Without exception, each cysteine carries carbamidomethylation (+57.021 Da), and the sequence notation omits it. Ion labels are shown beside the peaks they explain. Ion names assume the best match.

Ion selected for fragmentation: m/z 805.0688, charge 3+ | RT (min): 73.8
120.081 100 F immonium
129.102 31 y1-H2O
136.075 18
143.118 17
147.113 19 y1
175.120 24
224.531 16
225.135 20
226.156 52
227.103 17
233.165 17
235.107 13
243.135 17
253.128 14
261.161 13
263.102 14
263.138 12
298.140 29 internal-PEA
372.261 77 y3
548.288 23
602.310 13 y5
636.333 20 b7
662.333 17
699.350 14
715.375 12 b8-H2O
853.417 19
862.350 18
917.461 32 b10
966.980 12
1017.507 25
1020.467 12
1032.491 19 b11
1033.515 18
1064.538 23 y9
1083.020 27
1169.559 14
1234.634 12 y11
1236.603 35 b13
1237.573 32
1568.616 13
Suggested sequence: IPEAPAGPPSDFGLFLSDDDPKK (good, 90%)
Modifications: none | Molecular formula: C110H165N25O36 | Calculated mass: 2412.1849 Da | Bonds covered: 9 of 22 | Protein match: Talin-1 (TLN1, Q9Y490) | Residues: 36-58 | Observed mass: 2412.185 Da

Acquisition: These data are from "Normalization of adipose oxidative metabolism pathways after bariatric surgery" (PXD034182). This one is from Homo sapiens. Experimental condition: material: subcutaneous abdominal adipose tissue; clinical group: morbid obesity; time: baseline (at surgery). The protein sample was treated with trypsin for digestion. The measurements used Q Exactive HF as the mass spectrometer and HCD for fragmentation.